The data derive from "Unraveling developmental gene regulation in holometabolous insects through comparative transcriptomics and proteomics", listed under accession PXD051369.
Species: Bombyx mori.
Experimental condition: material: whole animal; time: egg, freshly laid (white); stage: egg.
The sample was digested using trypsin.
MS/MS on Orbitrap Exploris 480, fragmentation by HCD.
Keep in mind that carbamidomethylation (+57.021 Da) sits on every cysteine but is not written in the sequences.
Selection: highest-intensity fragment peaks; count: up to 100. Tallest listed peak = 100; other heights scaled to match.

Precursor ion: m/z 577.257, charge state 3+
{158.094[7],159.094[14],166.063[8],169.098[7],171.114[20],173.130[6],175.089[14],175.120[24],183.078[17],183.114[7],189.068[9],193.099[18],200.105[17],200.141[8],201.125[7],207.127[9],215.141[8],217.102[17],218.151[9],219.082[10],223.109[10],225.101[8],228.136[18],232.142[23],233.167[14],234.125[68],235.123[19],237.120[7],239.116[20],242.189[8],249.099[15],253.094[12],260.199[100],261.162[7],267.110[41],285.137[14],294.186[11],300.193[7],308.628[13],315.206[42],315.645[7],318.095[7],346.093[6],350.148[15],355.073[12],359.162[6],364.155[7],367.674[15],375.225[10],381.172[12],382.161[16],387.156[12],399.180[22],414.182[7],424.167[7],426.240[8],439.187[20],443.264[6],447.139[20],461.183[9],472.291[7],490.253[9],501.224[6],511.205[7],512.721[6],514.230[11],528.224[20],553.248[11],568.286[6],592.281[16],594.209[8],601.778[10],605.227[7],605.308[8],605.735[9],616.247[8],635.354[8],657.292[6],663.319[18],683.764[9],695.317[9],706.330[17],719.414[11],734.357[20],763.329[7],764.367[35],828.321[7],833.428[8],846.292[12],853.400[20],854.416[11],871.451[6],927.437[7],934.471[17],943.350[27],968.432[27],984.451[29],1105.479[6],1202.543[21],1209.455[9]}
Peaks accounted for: a2+ at 234.13; y4-NH3++ at 237.12; y2-H2O+ at 242.19; y2+ at 260.20; internal DDD at 346.09; internal PHD at 350.15; internal DFT at 364.16; y3+ at 375.23; b3-H2O+ at 381.17; b3+ at 399.18; internal FHE at 414.18; b7++ at 439.19; internal TDDD at 447.14; y4+ at 490.25; internal HEPH at 501.22; b8++ at 512.72; b4+ at 528.22; y9++ at 553.25; y10++ at 601.78; y11-H2O++ at 657.29; y6+ at 706.33; y7+ at 853.40; y8+ at 968.43; y9+ at 1105.48; y10+ at 1202.54
Top hit: NFHEPHDFTDDDIK
P(correct): 0.99
Competing matches: none in contention
Theoretical neutral mass: 1728.7380 Da; Share of listed intensity explained: 33%; Bonds covered: 9 of 13; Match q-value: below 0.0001; From protein: Glutaminyl-peptide cyclotransferase (A0A8R2GA92); Location: 30-43; Taxon: Bombyx mori; Residues the ladder does not order: N1-H3, T9-D10, I13-K14